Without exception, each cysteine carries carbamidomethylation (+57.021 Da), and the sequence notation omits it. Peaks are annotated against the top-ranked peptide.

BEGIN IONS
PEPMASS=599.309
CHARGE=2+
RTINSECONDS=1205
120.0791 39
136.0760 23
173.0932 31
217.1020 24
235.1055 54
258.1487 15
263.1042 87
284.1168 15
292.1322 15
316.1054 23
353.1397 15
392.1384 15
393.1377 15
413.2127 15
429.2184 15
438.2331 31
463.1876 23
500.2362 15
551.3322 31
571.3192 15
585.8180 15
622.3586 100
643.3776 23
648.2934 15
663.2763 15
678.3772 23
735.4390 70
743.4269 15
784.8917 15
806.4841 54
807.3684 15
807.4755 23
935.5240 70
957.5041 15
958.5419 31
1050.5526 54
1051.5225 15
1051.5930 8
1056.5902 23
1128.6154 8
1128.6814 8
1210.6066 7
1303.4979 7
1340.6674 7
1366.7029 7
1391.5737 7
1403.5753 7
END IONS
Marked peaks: 438.2331: y3 +YQK | 551.3322: y4 +L | 622.3586: y5 +A | 735.4390: y6 +I | 806.4841: y7 +A | 935.5240: y8 +E | 1050.5526: y9 +D | 263.1042: b2 +FD | 392.1384: b3 +E | 463.1876: b4 +A | 1051.5225: b9 | 258.1487: y2-NH3 | 235.1055: a2 | 292.1322: internal YQ | 120.0791: F immonium | 136.0760: Y immonium
Interpretation: FDEAIALYQK
Confidence: very strong
Modifications: none; Chemical formula: C56H84N12O17; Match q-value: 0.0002; Measured neutral mass: 1196.603 Da

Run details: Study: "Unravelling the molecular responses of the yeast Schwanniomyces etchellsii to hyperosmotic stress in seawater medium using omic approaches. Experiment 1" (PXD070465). Sample details: organism: Schwanniomyces etchellsii; strain: CECT 11406; material: yeast cells. Digestion: trypsin. Instrument | TripleTOF 6600+.